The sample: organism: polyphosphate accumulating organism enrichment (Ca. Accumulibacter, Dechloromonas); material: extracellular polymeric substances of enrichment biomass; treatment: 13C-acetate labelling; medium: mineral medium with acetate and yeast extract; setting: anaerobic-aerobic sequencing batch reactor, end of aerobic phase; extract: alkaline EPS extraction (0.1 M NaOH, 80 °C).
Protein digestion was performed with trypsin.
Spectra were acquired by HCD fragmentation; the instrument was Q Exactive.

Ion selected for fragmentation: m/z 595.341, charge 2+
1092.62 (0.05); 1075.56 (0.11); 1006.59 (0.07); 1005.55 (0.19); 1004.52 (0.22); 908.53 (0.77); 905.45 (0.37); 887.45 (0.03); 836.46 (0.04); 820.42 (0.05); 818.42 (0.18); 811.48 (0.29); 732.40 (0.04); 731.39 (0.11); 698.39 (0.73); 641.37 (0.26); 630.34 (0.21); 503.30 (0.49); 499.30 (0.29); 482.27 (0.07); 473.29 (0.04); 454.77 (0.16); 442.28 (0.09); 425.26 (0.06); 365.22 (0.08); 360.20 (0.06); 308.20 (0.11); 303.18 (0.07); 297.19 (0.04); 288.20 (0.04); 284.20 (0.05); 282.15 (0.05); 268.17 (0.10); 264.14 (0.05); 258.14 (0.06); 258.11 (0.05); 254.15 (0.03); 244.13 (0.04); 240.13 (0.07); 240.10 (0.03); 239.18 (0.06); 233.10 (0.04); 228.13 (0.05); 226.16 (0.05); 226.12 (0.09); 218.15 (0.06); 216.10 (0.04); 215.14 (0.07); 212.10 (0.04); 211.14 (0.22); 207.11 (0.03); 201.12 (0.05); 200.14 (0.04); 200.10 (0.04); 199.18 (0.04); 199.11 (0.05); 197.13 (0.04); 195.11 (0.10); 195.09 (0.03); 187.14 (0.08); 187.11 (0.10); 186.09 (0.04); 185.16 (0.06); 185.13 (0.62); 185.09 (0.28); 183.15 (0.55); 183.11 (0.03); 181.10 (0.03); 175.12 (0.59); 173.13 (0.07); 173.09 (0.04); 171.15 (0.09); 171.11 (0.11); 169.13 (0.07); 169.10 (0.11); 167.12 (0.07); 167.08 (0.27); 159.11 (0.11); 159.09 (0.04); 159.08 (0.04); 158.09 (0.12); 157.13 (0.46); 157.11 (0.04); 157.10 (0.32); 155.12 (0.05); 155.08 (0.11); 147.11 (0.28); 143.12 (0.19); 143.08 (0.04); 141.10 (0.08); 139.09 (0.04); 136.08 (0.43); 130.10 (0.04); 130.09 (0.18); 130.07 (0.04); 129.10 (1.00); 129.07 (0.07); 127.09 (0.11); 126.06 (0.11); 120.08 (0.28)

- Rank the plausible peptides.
  PSPPIGPALGQR, near certain, 99%

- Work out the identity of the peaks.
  {"175.12": "y1", "303.18": "y2", "360.20": "y3", "473.29": "y4", "641.37": "y6", "698.39": "y7", "811.48": "y8", "908.53": "y9", "454.77": "y9^2+", "503.30": "y10^2+", "1092.62": "y11", "185.09": "b2", "282.15": "b3", "157.11": "y1-H2O", "158.09": "y1-NH3", "167.08": "b2-H2O", "264.14": "b3-H2O", "157.10": "a2", "254.15": "a3", "226.12": "int. GPA", "268.17": "int. PIG", "308.20": "int. PPI", "365.22": "int. PPIG"}

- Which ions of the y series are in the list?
  y1, y2, y3, y4, y6, y7, y8, y9, y10 and y11.